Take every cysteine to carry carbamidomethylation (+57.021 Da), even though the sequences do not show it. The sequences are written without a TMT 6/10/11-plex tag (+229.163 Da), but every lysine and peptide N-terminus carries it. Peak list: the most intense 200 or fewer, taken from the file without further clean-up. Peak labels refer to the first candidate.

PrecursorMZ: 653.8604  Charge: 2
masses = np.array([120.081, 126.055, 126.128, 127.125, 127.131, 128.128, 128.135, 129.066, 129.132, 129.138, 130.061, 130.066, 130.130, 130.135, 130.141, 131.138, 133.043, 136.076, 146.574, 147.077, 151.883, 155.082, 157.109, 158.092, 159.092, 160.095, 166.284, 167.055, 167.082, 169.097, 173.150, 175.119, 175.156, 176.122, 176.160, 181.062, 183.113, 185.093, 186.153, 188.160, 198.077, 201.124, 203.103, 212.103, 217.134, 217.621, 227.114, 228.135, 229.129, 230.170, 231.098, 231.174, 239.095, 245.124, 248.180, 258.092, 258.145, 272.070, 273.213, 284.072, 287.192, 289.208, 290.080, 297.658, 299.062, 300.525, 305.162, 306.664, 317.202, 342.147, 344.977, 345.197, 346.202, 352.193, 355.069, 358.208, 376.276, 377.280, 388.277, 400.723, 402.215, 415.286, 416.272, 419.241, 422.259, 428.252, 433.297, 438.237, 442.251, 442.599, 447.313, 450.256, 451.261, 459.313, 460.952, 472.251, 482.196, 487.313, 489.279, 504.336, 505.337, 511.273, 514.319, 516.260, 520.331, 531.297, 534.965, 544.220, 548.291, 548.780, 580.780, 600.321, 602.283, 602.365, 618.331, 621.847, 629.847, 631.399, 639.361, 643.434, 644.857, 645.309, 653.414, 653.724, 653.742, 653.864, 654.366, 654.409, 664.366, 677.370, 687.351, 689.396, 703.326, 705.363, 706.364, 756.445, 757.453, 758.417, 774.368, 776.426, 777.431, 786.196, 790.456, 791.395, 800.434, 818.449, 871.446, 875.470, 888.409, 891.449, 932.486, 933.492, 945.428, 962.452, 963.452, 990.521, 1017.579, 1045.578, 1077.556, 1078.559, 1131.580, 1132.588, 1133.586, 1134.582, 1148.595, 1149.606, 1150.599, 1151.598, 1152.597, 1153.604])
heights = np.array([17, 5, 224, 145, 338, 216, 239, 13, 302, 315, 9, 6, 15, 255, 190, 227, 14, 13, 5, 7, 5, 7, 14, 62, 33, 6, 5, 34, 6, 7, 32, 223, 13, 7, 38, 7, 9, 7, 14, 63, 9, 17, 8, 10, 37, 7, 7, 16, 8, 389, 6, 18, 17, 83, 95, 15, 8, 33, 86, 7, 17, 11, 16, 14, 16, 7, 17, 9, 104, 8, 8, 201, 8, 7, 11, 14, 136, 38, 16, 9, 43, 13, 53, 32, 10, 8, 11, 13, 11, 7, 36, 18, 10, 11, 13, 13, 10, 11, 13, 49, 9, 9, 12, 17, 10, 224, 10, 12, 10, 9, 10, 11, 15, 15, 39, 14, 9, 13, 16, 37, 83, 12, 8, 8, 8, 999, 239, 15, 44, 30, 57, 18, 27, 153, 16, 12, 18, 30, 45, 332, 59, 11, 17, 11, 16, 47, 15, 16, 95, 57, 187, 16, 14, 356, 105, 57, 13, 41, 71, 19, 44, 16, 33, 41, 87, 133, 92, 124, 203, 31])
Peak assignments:
- y1, 175.119
- y5, 489.279
- y6, 602.365
- y7, 689.396
- y7++, 345.197
- y8, 776.426
- y9, 891.449
- y10, 990.521
- b1, 317.202
- b2, 416.272
- b3, 531.297
- b4, 618.331
- b5, 705.363
- b6, 818.449
- b7, 875.470
- b8, 932.486
- b9, 1045.578
- y1-H2O, 157.109
- y1-NH3, 158.092
- y2-NH3, 245.124
- y3-NH3, 358.208
- y5-NH3, 472.251
- y8-H2O, 758.417
- b4-H2O, 600.321
- b5-H2O, 687.351
- b6-H2O, 800.434
- a1, 289.208
- a2, 388.277
- a5, 677.370
- a6, 790.456
- a9, 1017.579
- precursor-H2O++, 644.857
- precursor++, 653.864
- int(SL-H2O), 183.113
- int(SL), 201.124
- int(LGG), 228.135
- int(SLG), 258.145
- cleaved tag, 230.170
- reporter, 126.128
- reporter, 127.125
- reporter, 127.131
- reporter, 128.128
- reporter, 128.135
- reporter, 129.132
- reporter, 129.138
- reporter, 130.130
- reporter, 130.135
- reporter, 130.141
- reporter, 131.138
- y1 13C, 176.122
- cleaved tag 13C, 231.174
- precursor++ 13C, 654.366
- b5 13C, 706.364
- y8 13C, 777.431
- b8 13C, 933.492
Putative peptide: SVDSSLGGLSR
Confidence: 99%
Chemical formula: C51[13C]4H96N15[15N]O20 | Calculated monoisotopic mass: 1305.7091 Da | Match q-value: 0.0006 | Species: Homo sapiens

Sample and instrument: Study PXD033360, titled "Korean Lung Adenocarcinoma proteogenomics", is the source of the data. The sample was sourced from Homo sapiens. Experimental condition: material: lung tissue; clinical group: never-smoker lung adenocarcinoma without EGFR or ALK alteration; extract: tryptic peptides, high-pH reversed-phase fraction, global proteome; fraction: 10. Protease: trypsin. Recorded with HCD fragmentation (instrument: Q Exactive).